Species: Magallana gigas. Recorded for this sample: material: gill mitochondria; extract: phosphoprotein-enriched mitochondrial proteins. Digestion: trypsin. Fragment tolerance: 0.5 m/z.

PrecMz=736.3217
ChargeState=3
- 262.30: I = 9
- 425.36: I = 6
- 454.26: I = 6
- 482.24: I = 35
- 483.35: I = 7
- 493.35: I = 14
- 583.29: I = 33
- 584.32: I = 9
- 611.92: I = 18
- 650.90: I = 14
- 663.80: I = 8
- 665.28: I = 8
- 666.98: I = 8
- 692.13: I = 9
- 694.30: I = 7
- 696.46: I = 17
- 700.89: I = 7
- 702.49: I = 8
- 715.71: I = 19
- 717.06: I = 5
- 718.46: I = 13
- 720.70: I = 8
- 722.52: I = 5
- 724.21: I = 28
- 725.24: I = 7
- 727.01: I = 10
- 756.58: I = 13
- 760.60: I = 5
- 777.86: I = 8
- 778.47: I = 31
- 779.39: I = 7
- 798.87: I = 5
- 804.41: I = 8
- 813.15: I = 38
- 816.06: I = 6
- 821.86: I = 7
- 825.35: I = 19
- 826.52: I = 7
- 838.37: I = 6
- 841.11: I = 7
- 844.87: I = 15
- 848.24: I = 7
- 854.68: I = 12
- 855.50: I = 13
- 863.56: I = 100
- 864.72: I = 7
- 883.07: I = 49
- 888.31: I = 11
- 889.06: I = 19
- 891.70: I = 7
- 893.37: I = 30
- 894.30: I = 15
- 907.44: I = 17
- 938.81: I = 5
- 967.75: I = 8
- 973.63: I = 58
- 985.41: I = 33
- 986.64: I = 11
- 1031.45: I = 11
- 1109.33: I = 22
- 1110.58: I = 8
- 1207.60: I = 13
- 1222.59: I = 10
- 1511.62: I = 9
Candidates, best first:
#1 QMFEELESDLC[+57.0215]EITGYDK [99%]
Formula: C94H143N21O36S2
Monoisotopic mass: 2205.9446 Da
Share of listed intensity explained: 64%
From protein: glycine dehydrogenase (aminomethyl-transferring) (CGI_10021361, K1RG52)
Location: 610-627
Taxon: Magallana gigas
Ion assignments: 863.56 -> b14++; 973.63 -> b16++; 883.07 -> b15-H2O++; 813.15 -> b13++; 482.24 -> y4; 583.29 -> y5; 985.41 -> y8; 778.47 -> b6; 1109.33 -> b9; 825.35 -> y7; 715.71 -> y12++; 611.92 -> b10++; 907.44 -> b7; 696.46 -> y6; 493.35 -> y8++; 650.90 -> y11++; 756.58 -> b12++; 854.68 -> b14-H2O++; 1222.59 -> b10; 1511.62 -> b12; 584.32 -> y5 iso1; 262.30 -> y2; 692.13 -> b11++; 665.28 -> b5; 826.52 -> y7 iso1; 779.39 -> b6 iso1; 483.35 -> y4 iso1; 425.36 -> y3